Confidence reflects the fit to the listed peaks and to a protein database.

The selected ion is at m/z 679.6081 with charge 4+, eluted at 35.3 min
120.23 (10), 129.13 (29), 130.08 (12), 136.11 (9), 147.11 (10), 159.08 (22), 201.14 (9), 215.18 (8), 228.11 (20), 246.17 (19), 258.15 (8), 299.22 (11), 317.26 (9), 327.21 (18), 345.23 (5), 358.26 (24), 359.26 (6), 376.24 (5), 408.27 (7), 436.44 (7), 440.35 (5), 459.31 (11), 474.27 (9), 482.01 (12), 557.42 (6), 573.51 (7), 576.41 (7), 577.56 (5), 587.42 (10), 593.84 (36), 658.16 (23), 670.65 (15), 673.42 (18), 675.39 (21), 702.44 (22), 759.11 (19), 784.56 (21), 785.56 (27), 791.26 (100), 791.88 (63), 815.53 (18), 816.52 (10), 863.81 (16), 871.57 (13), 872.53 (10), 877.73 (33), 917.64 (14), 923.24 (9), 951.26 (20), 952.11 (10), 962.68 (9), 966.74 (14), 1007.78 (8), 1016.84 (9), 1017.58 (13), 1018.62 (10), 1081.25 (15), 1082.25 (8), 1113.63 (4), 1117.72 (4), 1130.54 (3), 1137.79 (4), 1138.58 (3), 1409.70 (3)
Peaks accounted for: [(147.11, "y1 +K"), (358.26, "y4 +PGG"), (459.31, "y5 +T"), (587.42, "y6 +K"), (702.44, "y7 +D"), (815.53, "y8 +I"), (408.27, "y8^2"), (962.68, "y9 +F"), (482.01, "y9^2"), (966.74, "y18^2"), (1081.25, "y20^2 +KT"), (1137.79, "y21^2 +L"), (759.11, "y21^3"), (791.26, "y22^3 +P"), (246.17, "b3 +TGS"), (345.23, "b4 +V"), (877.73, "b17^2"), (951.26, "b18^2 +F"), (1007.78, "b19^2 +I"), (129.13, "y1-H2O"), (228.11, "b3-H2O"), (327.21, "b4-H2O"), (317.26, "a4"), (784.56, "b8 or b16^2"), (675.39, "prec-H2O^4"), (120.23, "immonium F"), (359.26, "y4 isotope"), (816.52, "y8 isotope")]
Interpretation: TGSVPLKTPARESEGGWFIDKTPGGK
Match confidence: 99%
Formula: C121H191N33O38
Monoisotopic mass: 2714.4028 Da
Backbone bonds with an ion: 12 of 25
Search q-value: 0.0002
Protein match: Nuclear valosin-containing protein-like (Nvl, Q9DBY8)
Position in protein: 156-181
Taxon: Mus musculus
Precursor neutral mass: 2714.403 Da

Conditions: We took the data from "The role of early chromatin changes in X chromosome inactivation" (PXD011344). The sample was obtained from Mus musculus. Conditions of this sample: strain: TX1072 female embryonic stem cell line or derived clone; material: embryonic stem cell nuclear extract; extract: anti-FLAG immunoprecipitation, on-bead digest. Proteins were cut into peptides with trypsin. Measured on Orbitrap Fusion (HCD). Fragment tolerance: 0.5 m/z.